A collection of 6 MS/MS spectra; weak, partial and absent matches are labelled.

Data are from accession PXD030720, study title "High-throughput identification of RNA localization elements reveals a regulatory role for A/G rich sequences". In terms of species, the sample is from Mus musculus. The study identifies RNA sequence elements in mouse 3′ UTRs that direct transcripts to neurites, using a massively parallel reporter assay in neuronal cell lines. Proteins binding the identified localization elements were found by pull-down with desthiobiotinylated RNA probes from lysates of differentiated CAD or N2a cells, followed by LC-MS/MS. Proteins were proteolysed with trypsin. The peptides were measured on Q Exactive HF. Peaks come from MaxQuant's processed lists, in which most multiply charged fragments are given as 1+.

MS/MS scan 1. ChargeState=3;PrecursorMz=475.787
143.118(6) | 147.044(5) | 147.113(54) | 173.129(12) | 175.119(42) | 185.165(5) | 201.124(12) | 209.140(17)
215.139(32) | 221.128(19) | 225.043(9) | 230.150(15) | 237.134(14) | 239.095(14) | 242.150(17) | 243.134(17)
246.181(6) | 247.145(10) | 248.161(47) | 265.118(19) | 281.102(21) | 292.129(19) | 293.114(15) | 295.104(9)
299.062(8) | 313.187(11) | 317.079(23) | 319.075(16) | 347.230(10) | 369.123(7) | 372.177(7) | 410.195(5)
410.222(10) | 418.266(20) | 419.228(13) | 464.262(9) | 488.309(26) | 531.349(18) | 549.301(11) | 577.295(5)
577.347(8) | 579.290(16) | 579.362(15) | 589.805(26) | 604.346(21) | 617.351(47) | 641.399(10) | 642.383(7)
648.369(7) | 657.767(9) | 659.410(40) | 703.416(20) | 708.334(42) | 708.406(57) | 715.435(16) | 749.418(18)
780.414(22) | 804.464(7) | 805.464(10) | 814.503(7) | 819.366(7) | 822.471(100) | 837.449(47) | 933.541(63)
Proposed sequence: none found
Measured neutral mass: 1424.339 Da

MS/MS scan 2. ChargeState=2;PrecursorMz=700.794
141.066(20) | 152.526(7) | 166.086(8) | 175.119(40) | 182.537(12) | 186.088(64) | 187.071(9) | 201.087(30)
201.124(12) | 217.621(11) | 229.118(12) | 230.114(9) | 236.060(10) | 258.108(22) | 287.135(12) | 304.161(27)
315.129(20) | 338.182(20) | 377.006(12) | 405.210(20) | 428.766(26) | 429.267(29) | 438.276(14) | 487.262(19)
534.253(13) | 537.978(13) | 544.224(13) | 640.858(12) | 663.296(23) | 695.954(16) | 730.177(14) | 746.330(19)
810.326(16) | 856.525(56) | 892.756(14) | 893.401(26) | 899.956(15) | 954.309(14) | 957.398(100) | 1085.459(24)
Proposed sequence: no peptide assigned
Measured neutral mass: 1399.573 Da

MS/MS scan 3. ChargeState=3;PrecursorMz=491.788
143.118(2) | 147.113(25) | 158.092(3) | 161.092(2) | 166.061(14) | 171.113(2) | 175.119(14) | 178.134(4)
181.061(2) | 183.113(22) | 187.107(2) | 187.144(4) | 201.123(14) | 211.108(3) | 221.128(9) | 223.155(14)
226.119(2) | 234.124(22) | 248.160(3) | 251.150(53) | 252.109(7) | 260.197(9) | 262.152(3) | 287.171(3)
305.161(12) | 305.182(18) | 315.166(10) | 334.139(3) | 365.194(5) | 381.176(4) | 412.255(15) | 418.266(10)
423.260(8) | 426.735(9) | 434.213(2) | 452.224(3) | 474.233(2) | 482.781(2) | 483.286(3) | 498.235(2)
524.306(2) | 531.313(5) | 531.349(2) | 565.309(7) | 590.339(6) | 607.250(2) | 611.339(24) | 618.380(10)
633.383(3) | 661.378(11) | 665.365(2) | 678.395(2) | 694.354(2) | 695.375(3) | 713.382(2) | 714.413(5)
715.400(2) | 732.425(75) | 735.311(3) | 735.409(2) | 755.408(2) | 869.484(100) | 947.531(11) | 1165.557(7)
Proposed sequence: unassigned
Measured neutral mass: 1472.342 Da

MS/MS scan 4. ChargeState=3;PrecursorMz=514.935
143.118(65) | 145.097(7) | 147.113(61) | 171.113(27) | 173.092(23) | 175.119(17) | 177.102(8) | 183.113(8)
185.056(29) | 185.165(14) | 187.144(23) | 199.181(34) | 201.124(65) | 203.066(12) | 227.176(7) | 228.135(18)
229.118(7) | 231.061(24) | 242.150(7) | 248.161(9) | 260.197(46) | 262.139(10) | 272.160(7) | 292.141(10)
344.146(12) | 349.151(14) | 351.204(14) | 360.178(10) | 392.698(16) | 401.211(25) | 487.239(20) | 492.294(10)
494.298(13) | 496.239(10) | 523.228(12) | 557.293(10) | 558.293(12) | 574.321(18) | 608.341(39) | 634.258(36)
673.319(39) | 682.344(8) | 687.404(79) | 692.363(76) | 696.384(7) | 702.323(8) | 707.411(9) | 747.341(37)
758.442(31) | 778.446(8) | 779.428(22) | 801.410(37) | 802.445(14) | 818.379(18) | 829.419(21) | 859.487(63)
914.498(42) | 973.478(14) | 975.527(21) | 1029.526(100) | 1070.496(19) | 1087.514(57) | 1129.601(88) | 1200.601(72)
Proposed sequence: unassigned
Measured neutral mass: 1541.783 Da

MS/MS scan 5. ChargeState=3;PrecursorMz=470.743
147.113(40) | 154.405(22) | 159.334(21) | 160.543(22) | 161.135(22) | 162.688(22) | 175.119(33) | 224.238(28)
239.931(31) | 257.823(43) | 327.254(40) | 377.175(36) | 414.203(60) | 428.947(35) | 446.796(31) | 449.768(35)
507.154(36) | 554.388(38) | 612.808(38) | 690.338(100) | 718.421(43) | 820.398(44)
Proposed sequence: unassigned
Measured neutral mass: 1409.207 Da

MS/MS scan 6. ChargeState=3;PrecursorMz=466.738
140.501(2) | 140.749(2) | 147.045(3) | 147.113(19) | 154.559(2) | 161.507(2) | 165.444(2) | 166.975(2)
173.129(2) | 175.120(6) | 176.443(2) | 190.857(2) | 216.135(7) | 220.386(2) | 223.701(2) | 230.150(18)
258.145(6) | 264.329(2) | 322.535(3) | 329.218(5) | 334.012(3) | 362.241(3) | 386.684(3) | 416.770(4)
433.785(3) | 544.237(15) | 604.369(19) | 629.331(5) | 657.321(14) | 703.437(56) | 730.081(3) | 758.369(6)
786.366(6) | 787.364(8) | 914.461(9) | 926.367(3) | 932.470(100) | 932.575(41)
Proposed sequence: no confident match
Measured neutral mass: 1397.192 Da